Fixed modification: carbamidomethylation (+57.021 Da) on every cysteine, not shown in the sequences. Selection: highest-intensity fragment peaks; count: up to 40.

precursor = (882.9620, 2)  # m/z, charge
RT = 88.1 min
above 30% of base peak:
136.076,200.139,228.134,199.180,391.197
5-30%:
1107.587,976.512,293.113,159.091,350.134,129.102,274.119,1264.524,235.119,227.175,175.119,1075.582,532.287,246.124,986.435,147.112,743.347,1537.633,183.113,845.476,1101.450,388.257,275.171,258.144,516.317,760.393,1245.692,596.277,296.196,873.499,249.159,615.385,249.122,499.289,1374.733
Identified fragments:
147.112 → y1 +K
275.171 → y2 +Q
388.257 → y3 +I
516.317 → y4 +Q
615.385 → y5 +V
845.476 → y7 +TE
976.512 → y8 +M
1075.582 → y9 +V
1245.692 → y11 +GL
1374.733 → y12 +E
228.134 → b2 +NL
391.197 → b3 +Y
129.102 → y1-H2O
258.144 → y2-NH3
499.289 → y4-NH3
760.393 → y13-H2O++
200.139 → a2
293.113 → internal YE
350.134 → internal YEG
136.076 → imm(Y)
Possible sequences:
#1 NLYEGLVMTEVQIQK (near certain)
Molecular formula: C78H129N19O25S
Theoretical neutral mass: 1763.9128 Da
Mass error: -1.9 ppm
Matched intensity: 59%
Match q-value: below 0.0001
Source protein: GrpE protein homolog 1, mitochondrial (GRPEL1, Q9HAV7)
Taxon: Homo sapiens
Precursor neutral mass: 1763.909 Da
Order not shown by the fragments: N1-L2, G5-L6, T9-E10

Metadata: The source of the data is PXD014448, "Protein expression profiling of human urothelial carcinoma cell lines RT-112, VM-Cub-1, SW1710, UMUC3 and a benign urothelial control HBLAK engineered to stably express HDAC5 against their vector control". The sample is from Homo sapiens. The sample: strain: UM-UC-3; material: cultured cells; genotype: HDAC5 overexpression (lentiviral); health: urothelial carcinoma; medium: DMEM GlutaMAX with 10% fetal calf serum. Enzymatic digestion was performed using trypsin. Recorded with HCD fragmentation (instrument: Q Exactive).